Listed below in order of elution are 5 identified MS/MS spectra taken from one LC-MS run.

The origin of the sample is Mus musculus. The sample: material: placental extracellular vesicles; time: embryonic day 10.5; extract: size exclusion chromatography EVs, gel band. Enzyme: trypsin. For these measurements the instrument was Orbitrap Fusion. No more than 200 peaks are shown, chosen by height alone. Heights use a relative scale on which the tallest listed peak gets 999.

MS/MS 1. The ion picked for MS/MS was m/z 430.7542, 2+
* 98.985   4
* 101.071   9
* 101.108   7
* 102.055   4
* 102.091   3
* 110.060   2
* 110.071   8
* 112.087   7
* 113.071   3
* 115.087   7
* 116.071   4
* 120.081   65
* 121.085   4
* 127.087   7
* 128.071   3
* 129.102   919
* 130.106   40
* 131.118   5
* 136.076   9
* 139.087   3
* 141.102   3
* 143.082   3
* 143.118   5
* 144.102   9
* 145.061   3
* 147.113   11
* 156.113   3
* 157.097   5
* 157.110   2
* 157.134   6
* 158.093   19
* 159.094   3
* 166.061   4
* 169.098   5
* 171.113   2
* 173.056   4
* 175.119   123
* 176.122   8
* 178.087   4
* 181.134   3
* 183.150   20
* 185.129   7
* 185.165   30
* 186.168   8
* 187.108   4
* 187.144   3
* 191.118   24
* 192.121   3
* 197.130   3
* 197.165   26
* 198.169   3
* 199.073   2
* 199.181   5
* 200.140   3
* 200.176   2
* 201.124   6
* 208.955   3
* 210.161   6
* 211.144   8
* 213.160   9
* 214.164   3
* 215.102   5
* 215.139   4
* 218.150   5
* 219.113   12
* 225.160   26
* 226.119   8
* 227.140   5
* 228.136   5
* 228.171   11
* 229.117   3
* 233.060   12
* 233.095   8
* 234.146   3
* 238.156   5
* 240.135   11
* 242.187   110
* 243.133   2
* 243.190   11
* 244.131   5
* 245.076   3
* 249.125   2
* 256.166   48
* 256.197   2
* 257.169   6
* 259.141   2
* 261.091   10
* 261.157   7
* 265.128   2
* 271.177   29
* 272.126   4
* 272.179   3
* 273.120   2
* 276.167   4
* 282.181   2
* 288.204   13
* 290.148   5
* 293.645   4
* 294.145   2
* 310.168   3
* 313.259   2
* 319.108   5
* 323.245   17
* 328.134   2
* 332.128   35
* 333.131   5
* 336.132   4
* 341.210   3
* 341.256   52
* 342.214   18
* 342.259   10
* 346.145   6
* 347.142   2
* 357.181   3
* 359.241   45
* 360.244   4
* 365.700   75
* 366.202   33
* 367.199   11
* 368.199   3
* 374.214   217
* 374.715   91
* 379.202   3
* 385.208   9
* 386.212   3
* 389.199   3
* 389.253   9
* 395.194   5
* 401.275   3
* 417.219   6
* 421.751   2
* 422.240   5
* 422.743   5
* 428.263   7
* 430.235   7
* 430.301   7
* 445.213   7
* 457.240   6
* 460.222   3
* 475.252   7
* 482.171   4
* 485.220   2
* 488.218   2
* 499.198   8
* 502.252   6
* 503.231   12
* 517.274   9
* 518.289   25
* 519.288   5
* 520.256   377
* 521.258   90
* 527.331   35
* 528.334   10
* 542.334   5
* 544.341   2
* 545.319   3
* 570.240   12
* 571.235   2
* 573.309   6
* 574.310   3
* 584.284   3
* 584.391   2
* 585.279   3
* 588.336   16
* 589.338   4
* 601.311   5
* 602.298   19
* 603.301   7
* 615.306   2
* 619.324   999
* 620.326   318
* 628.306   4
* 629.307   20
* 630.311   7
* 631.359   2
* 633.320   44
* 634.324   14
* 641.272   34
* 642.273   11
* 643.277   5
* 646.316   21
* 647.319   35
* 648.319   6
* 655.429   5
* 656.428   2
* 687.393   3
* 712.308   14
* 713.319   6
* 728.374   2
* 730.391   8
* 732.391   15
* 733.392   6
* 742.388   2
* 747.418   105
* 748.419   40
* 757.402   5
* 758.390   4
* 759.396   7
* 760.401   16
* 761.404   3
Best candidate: LKVC[+58.0055]ALR
Assignment confidence: good
Assigned peaks:
y1 175.119
y2 288.204
y3 359.241
y4 520.256
y5 619.324
y5++ 310.168
y6 747.418
y6++ 374.214
b2 242.187
b3 341.256
b5 573.309
y1-H2O 157.110
y1-NH3 158.093
y2-NH3 271.177
y3-NH3 342.214
y4-H2O 502.252
y4-NH3 503.231
y5-NH3 602.298
y6-NH3 730.391
y6-NH3++ 365.700
b2-NH3 225.160
b3-H2O 323.245
a3 313.259
a5 545.319
precursor-H2O++ 421.751
precursor-NH3++ 422.240
int(AL-CO) 157.134
int(AL) 185.129
int(KV-CO) 200.176
int(KV) 228.171
int(C[+58.0055]A) 233.060
int(VC[+58.0055]-CO) 233.095
int(VC[+58.0055]) 261.091
int(VC[+58.0055]A) 332.128
int(C[+58.0055]AL) 346.145
int(VC[+58.0055]AL) 445.213
int(KVC[+58.0055]A) 460.222
immonium K 101.108
immonium R-NH3 112.087
y1-NH3 13C 159.094
y1 13C 176.122
b2 13C 243.190
y2-NH3 13C 272.179
int(VC[+58.0055]A) 13C 333.131
b3 13C 342.259
int(C[+58.0055]AL) 13C 347.142
y3 13C 360.244
y6-NH3++ 13C 366.202
y6++ 13C 374.715
precursor-NH3++ 13C 422.743
y4 13C 521.258
b5 13C 574.310
y5-NH3 13C 603.301
y5 13C 620.326
y6 13C 748.419

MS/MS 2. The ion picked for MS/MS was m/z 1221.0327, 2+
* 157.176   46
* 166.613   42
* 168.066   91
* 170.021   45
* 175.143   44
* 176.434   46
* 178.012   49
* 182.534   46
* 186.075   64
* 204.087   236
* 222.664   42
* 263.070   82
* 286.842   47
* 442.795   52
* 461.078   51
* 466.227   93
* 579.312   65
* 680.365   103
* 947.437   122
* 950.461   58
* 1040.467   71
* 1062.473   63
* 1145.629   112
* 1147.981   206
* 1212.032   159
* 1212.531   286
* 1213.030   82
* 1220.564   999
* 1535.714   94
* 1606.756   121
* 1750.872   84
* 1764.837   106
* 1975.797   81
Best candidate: TC[+58.0055]VADESAANC[+58.0055]DKSLHTLFGDK
Assignment confidence: good
Assigned peaks:
y4 466.227
y5 579.312
y6 680.365
y10 1145.629
y13 1535.714
y14 1606.756
y16 1764.837
y17++ 947.437
y19++ 1040.467
b2 263.070
b21++ 1147.981
precursor-H2O++ 1212.032
precursor-NH3++ 1212.531
precursor-NH3++ 13C 1213.030

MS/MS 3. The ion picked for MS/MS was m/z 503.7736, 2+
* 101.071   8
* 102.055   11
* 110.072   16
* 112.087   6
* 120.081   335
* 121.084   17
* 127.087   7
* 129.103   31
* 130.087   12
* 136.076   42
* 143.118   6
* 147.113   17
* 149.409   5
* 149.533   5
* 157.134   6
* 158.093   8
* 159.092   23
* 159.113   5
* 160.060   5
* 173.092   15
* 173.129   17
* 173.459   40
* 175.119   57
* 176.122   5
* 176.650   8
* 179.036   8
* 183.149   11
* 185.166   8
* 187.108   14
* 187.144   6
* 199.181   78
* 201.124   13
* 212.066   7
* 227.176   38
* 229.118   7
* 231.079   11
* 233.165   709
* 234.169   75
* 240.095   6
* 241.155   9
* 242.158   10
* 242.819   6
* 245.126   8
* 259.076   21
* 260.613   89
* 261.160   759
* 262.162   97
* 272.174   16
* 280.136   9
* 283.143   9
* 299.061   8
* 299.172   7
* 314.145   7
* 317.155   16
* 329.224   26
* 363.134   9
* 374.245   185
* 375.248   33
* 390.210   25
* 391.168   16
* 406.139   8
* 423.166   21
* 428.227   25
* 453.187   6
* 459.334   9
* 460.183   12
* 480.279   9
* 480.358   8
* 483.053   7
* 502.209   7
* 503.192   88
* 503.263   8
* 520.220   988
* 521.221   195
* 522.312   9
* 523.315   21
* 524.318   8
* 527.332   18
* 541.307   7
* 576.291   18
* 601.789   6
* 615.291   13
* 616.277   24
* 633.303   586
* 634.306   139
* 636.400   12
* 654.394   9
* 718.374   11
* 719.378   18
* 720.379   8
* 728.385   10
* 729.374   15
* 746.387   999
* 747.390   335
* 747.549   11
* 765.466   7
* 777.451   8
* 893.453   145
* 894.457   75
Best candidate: LFILPC[+58.0055]SR
Assignment confidence: good
Assigned peaks:
y1 175.119
y3 423.166
y4 520.220
y4++ 260.613
y5 633.303
y5++ 317.155
y6 746.387
y7 893.453
b2 261.160
b3 374.245
y1-NH3 158.093
y2-NH3 245.126
y3-NH3 406.139
y4-H2O 502.209
y5-H2O 615.291
y5-NH3 616.277
a2 233.165
int(IL-CO) 199.181
int(IL) 227.176
int(PC[+58.0055]-CO) 231.079
int(PC[+58.0055]) 259.076
immonium R-NH3 112.087
immonium F 120.081
immonium F 13C 121.084
y1 13C 176.122
a2 13C 234.169
b2 13C 262.162
b3 13C 375.248
y4 13C 521.221
y5 13C 634.306
y6 13C 747.390
y7 13C 894.457

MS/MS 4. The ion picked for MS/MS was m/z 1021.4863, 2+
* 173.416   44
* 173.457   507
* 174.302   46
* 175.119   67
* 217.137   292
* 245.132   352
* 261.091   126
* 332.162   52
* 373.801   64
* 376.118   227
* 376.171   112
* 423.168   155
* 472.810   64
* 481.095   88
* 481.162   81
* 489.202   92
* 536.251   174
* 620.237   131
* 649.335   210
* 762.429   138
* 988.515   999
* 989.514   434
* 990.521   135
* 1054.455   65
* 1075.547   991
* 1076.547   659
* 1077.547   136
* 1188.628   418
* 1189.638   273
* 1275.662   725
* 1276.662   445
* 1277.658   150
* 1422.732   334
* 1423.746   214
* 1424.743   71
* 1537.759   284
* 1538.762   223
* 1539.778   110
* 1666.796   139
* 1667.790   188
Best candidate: MLMEDFSLSPEIILSC[+58.0055]R
Assignment confidence: good
Assigned peaks:
y1 175.119
y3 423.168
y4 536.251
y5 649.335
y8 988.515
y9 1075.547
y10 1188.628
y11 1275.662
y12 1422.732
y13 1537.759
y14 1666.796
b2 245.132
b3 376.171
b5 620.237
b9 1054.455
a2 217.137
int(ME) 261.091
int(MED) 376.118
int(LMED) 489.202
y8 13C 989.514
y8 13C2 990.521
y9 13C 1076.547
y9 13C2 1077.547
y10 13C 1189.638
y11 13C 1276.662
y11 13C2 1277.658
y12 13C 1423.746
y12 13C2 1424.743
y13 13C 1538.762
y13 13C2 1539.778
y14 13C 1667.790

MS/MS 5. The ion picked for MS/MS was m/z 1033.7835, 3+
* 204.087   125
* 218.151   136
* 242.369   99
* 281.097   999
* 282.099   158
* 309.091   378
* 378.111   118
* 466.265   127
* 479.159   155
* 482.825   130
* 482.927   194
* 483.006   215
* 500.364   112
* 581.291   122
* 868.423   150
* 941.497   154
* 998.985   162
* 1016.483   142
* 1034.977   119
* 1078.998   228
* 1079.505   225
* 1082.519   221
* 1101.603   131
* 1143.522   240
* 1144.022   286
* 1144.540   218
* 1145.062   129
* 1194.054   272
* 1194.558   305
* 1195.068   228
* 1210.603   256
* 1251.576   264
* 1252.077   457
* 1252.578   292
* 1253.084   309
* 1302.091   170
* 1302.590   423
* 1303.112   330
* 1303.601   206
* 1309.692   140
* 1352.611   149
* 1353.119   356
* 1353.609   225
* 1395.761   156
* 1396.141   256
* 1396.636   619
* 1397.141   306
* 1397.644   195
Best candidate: C[+58.0055]FSTTDTEC[+58.0055]DLTDEIVKDVTWAYEAK
Assignment confidence: good
Assigned peaks:
y2 218.151
y5 581.291
y7 868.423
y9 1082.519
y10 1210.603
y11 1309.692
y18++ 1078.998
y19++ 1143.522
y20++ 1194.054
y21++ 1251.576
y22++ 1302.091
y23++ 1352.611
y24++ 1396.141
b2 309.091
b3-H2O 378.111
b4-H2O 479.159
a2 281.097
a2 13C 282.099
y18++ 13C 1079.505
y19++ 13C 1144.022
y19++ 13C2 1144.540
y20++ 13C 1194.558
y20++ 13C2 1195.068
y21++ 13C 1252.077
y21++ 13C2 1252.578
y21++ 13C3 1253.084
y22++ 13C 1302.590
y22++ 13C2 1303.112
y22++ 13C3 1303.601
y23++ 13C 1353.119
y23++ 13C2 1353.609
y24++ 13C 1396.636
y24++ 13C2 1397.141
y24++ 13C3 1397.644